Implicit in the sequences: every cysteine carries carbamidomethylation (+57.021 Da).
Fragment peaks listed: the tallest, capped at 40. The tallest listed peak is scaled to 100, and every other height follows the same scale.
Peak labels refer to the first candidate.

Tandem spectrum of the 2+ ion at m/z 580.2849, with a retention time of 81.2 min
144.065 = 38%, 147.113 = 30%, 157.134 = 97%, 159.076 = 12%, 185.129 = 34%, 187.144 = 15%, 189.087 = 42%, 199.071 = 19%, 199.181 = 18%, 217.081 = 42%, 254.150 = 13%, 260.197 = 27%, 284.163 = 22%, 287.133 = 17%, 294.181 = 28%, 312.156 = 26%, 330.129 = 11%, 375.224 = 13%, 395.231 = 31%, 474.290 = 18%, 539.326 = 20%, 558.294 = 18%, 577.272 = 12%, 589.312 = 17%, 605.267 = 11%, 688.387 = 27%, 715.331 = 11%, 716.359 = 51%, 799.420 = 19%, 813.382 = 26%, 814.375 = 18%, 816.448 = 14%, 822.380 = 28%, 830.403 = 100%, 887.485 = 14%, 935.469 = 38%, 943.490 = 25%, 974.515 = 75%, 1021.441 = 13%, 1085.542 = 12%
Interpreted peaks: 147.113 = y1 +K, 294.181 = y2 +F, 395.231 = y3 +T, 558.294 = y4 +Y, 716.359 = y6 +GT, 830.403 = y7 +N, 943.490 = y8 +I, 217.081 = b2 +DT, 813.382 = y7-NH3, 199.071 = b2-H2O, 312.156 = b3-H2O, 189.087 = a2
Sequences that fit:
  DTINGTYTFK 0.99
Monoisotopic mass: 1158.5557 Da
Precursor error: -0.4 ppm
Explained intensity: 40%
Cleavages seen: 7 of 9
Source protein: Uncharacterized protein (Bd2680, Q6MJT8)
Location: 1125-1134
Organism: Bdellovibrio bacteriovorus
Likely co-fragmented peptide: AISAQVDVDIK (2+, m/z 579.82): 185.129 = b2, 260.197 = y2, 375.224 = y3, 474.290 = y4, 688.387 = y6, 816.448 = y7, 887.485 = y8, 974.515 = y9

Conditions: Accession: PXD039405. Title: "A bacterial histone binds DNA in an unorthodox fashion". Recorded for this sample: organism: Bdellovibrio bacteriovorus; material: cells; extract: whole cell extract; method: Q Exactive, HCD, 120 min gradient. The digestion used trypsin. The experiment used HCD for fragmentation.